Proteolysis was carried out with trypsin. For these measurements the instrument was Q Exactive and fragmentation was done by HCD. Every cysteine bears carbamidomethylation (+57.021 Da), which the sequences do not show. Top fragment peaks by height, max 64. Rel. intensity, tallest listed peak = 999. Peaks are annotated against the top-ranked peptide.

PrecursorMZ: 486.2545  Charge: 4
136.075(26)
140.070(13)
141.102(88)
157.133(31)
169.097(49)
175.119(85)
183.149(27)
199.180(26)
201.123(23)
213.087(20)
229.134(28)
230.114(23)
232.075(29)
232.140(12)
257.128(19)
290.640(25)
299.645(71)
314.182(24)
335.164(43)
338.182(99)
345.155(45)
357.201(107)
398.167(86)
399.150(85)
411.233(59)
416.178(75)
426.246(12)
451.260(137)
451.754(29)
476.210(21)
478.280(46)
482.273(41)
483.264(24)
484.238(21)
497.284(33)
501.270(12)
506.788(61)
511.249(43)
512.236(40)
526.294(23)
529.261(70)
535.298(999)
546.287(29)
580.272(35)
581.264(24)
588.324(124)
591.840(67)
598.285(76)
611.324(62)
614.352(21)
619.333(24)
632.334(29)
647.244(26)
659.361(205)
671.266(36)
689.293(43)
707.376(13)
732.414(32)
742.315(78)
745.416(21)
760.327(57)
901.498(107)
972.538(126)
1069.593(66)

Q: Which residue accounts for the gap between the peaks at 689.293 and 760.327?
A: Delta = 71.034; match: alanine (A) (residue mass 71.037).

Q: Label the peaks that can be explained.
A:
  175.12 y(1)
  338.18 y(2)
  588.32 y(4)
  659.36 y(5)
  901.50 y(6)
  972.54 y(7)
  1069.59 y(8)
  535.30 y(8)^2+
  357.20 y(8)^3+
  591.84 y(9)^2+
  707.38 y(11)^2+
  230.11 b(2)
  416.18 b(4)
  529.26 b(5)
  689.29 b(6)
  760.33 b(7)
  213.09 b(2)-NH3
  398.17 b(4)-H2O
  399.15 b(4)-NH3
  511.25 b(5)-H2O
  512.24 b(5)-NH3
  742.32 b(7)-H2O
  501.27 a(5)
  141.10 int PA-CO
  169.10 int PA
  232.08 int CA
  314.18 int AK[+114.0429]
  411.23 int PAK[+114.0429]
  482.27 int PAK[+114.0429]A
  619.33 int PAK[+114.0429]AH
  732.41 int PAK[+114.0429]AHI
  136.08 immonium Y

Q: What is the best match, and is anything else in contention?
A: QTADICALPAK[+114.0429]AHIYR
ID confidence: 0.99